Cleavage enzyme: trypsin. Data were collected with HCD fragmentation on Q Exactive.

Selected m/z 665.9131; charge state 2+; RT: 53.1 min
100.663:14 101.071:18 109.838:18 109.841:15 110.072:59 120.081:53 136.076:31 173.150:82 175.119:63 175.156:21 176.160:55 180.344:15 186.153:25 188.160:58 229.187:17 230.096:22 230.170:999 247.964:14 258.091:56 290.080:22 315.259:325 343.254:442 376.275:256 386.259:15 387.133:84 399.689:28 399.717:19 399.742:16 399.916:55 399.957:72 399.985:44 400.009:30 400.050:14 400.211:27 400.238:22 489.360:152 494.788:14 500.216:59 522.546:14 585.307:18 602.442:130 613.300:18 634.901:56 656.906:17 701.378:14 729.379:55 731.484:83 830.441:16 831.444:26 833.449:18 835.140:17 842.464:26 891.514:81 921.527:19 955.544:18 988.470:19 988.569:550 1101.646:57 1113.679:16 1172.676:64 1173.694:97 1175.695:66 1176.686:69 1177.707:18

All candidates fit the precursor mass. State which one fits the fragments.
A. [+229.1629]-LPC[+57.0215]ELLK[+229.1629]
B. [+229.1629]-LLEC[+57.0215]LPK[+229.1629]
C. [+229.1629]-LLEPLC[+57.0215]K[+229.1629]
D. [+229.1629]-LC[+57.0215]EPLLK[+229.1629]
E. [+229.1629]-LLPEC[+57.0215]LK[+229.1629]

Candidate A. The b and y ions that match come to 11 for A, 5 for B, 5 for C, 9 for D and 7 for E.

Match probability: 99%
Peak identities:
376.28  y1
489.36  y2
602.44  y3
731.48  y4
891.51  y5
988.57  y6
494.79  y6(2+)
343.25  b1
729.38  b4
842.46  b5
955.54  b6
315.26  a1
656.91  precursor-H2O(2+)
230.10  internal-PC[+57.0215]-CO
258.09  internal-PC[+57.0215]
290.08  internal-C[+57.0215]E
387.13  internal-PC[+57.0215]E
500.22  internal-PC[+57.0215]EL
613.30  internal-PC[+57.0215]ELL
230.17  intact tag